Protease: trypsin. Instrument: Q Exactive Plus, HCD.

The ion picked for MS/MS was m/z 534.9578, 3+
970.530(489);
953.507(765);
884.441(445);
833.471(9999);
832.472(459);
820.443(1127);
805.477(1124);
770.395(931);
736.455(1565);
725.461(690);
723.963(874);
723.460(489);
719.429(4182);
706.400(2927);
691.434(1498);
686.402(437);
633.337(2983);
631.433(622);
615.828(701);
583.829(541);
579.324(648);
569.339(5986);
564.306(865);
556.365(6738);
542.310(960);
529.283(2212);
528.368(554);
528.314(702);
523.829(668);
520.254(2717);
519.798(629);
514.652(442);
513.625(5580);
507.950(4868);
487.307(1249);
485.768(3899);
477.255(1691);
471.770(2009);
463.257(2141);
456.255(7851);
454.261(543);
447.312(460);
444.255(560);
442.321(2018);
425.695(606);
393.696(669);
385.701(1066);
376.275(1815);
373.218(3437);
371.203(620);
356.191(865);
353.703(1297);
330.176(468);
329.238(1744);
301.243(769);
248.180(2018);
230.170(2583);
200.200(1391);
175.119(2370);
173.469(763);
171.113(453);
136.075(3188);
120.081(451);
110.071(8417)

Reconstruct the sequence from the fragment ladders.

The uncharged mass of the precursor at m/z 534.9578 (3+) is 1601.852 Da.

y series, reading in from the C-terminus, initial value water plus a proton (19.018):
y1 175.119: +156.101 = R
y3 373.218: +198.099 = tentatively P + T, order unknown
y4 520.254: +147.036 = M(+15.99)
y5 633.337: +113.083 = L/I
y6 770.395: +137.058 = H
y7 884.441: +114.046 = N
Last y -> MH+ (whole peptide): 718.42 = an open gap

b-ion ladder, read starting at the N-terminus, from a single proton (1.007):
b1 329.238: +328.231 = V with the terminal +229.16
b2 442.321: +113.083 = L/I
b3 556.365: +114.044 = N
b4 719.429: +163.064 = Y
b5 833.471: +114.042 = N
b6 970.530: +137.059 = H

Partial sequence: [TMT6plex]-VLNYNHLM[Oxidation][gap 198.099]R. Any L could be I.

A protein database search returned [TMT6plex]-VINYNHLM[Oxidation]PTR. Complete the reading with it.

198.099: PT, 198.100 by calculation
Whole peptide: calculated 1601.855 Da, measured 1601.852.

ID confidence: 0.99
Annotation: 833.471 b5, 110.071 imm. H, 456.255 y4-CH4SO, 556.365 b3, 569.339 y5-CH4SO, 513.625 prec-CH4SO+++, 719.429 b4, 485.768 b6++, 373.218 y3, 136.075 imm. Y, 633.337 y5, 706.400 y6-CH4SO, 520.254 y4, 230.170 whole tag, 175.119 y1, 529.283 prec-NH3+++, 442.321 b2, 329.238 b1, 477.255 b6-NH3++, 691.434 a4, 353.703 y6-CH4SO++, 820.443 y7-CH4SO, 805.477 a5, 385.701 y6++, 542.310 b7++, 770.395 y6, 356.191 y3-NH3, 301.243 a1, 953.507 b6-NH3, 615.828 b8++, 528.368 a3, 970.530 b6, 884.441 y7